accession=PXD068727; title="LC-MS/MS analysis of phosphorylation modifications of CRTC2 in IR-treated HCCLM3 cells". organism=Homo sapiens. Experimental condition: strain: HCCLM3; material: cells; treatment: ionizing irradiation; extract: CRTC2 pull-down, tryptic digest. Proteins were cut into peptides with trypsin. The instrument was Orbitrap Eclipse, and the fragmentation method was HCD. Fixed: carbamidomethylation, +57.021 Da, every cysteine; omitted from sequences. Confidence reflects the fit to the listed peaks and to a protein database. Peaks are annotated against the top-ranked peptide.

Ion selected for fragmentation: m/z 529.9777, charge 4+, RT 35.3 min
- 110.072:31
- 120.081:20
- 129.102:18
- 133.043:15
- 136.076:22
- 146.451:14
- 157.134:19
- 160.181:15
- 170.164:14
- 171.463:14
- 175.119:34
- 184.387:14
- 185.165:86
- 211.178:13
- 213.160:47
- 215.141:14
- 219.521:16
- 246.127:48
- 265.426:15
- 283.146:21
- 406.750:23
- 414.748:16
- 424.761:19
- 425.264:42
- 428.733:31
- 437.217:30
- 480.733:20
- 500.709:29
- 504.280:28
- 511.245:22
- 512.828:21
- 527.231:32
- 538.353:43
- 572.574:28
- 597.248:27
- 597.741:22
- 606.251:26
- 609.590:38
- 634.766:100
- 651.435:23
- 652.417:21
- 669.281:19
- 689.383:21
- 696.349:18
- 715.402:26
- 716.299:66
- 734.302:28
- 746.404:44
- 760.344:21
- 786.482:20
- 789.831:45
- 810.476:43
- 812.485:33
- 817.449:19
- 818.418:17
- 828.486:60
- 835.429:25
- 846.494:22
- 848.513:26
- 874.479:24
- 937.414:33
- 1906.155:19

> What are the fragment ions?
175.119: y1 | 437.217: y3 | 597.248: y4 | 734.302: y5 | 500.709: y7++ | 606.251: y9++ | 634.766: y10++ | 716.299: y11++ | 789.831: y12++ | 572.574: y13+++ | 597.741: y9-NH3++ | 669.281: b5-NH3 | 133.043: a1 | 246.127: a2 | 110.072: Imm-H | 120.081: Imm-F | 136.076: Imm-Y

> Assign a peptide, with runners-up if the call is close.
* CLQHFYGPNHEHCFN[Deamidated]R - probable, 95%

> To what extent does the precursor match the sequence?
The m/z calculates to 529.9771, so the error is +1.2 ppm.